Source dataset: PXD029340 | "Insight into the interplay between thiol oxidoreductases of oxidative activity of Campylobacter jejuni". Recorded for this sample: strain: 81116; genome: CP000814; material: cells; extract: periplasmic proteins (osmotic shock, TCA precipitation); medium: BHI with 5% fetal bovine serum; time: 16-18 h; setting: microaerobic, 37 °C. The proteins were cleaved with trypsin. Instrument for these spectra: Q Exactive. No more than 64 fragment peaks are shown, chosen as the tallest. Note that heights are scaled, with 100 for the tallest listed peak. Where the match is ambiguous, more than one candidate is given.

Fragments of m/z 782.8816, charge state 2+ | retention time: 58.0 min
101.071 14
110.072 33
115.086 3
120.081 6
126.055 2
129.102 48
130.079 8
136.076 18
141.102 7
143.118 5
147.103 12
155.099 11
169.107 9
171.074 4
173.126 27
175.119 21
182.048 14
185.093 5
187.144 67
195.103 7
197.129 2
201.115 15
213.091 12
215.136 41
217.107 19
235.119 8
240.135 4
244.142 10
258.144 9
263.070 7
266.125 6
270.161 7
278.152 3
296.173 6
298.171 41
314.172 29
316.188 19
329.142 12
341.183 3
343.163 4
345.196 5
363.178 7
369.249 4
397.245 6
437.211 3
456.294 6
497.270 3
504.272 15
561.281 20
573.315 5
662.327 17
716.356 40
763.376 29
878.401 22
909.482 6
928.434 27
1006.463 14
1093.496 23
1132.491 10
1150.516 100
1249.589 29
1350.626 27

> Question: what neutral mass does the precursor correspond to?
1563.749 Da. Working: subtract the proton mass 1.00728 from the m/z, then multiply by 2.

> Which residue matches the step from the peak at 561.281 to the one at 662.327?
The two peaks differ by 101.046; this matches threonine (T), residue mass 101.048.

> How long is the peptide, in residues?
Its length is 15 residues.

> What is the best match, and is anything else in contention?
TLTVGSQDTTGPMTR 99%

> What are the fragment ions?
175.12 (y1); 561.28 (y5); 662.33 (y6); 763.38 (y7); 878.40 (y8); 1006.46 (y9); 1093.50 (y10); 1150.52 (y11); 1249.59 (y12); 1350.63 (y13); 215.14 (b2); 316.19 (b3); 1132.49 (y11-H2O); 197.13 (b2-H2O); 298.17 (b3-H2O); 397.25 (b4-H2O); 187.14 (a2); 240.14 (internal TVG-H2O); 258.14 (internal TVG); 101.07 (Q immonium)

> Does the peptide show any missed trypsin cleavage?
No, none.

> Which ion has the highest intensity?
m/z 1150.516: y11, the last 11 residues (GSQDTTGPMTR), charge 1+.

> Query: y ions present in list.
y1, y5, y6, y7, y8, y9, y10, y11, y12 and y13.